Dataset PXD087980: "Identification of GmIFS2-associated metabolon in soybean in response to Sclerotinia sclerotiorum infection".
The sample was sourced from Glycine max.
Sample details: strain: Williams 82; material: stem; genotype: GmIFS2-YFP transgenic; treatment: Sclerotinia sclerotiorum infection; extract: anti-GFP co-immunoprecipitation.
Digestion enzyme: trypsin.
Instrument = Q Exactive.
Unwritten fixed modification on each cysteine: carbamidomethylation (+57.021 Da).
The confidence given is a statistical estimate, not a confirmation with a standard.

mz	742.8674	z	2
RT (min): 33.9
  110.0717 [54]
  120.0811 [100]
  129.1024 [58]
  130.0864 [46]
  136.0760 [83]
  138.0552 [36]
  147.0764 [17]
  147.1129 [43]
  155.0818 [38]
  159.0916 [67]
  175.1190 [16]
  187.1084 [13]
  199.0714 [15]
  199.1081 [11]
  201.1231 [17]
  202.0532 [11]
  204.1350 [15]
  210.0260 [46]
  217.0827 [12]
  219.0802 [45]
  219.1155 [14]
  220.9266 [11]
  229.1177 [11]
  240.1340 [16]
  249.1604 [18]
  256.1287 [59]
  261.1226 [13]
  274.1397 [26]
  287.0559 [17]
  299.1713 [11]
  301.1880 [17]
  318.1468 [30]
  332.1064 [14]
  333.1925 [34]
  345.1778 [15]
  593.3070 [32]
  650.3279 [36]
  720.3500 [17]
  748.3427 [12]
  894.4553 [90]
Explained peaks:
- 147.1129: y1+
- 333.1925: y2+
- 593.3070: y4+
- 650.3279: y5+
- 894.4553: y7+
- 274.1397: b3+
- 345.1778: b4+
- 129.1024: y1-H2O+
- 130.0864: y1-NH3+
- 256.1287: b3-H2O+
- 147.0764: a2+
- 155.0818: int GP
- 187.1084: int SV
- 219.0802: int AM[+15.9949]
- 261.1226: int PY
- 318.1468: int VAM[+15.9949]
- 748.3427: int PFGPYW
- 120.0811: imm. F
- 136.0760: imm. Y
- 159.0916: imm. W
Ranking:
1) SSVAM[+15.9949]VPFGPYWK - 99%
Modified residues: oxidation on M5
Molecular formula: C71H101N15O18S
Matched intensity: 69%
Bond coverage: 7 of 12
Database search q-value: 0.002
Neutral mass: 1483.720 Da
Termini: one end was not made by the enzyme